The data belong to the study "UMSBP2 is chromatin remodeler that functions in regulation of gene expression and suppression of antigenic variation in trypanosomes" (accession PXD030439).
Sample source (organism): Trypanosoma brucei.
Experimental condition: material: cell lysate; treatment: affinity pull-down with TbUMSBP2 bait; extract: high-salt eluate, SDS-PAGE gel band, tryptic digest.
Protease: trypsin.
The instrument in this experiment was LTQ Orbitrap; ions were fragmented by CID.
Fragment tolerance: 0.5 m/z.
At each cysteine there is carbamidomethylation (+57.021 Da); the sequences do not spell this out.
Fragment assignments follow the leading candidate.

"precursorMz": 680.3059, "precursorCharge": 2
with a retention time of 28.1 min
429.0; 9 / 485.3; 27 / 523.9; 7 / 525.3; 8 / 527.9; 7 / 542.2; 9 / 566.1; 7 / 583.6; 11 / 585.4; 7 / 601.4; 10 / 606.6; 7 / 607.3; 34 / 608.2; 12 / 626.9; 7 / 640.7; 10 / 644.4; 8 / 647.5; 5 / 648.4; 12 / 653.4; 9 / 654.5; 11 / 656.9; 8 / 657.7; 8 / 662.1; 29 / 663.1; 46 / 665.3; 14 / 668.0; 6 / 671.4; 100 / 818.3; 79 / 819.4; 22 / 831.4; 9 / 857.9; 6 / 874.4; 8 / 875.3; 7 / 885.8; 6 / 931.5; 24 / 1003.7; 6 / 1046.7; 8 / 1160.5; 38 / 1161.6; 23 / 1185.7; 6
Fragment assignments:
- y_3, 485.3
- y_6, 818.3
- y_7, 931.5
- y_8, 1046.7
- y_8 2+, 523.9
- y_9, 1160.5
- b_4, 429.0
- b_5, 542.2
- b_10, 1185.7
- b_5-NH3, 525.3
- y_6 isotope, 819.4
- y_9 isotope, 1161.6
First choice: AQNDLFGEYM(+15.99)R, firm
Mods: oxidation on M10
Formula: C58H86N16O20S
Monoisotopic mass: 1358.5925 Da
Matched intensity: 39%
Backbone bonds with an ion: 6 of 10
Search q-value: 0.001
Protein's organism: Trypanosoma brucei
Precursor neutral mass: 1358.597 Da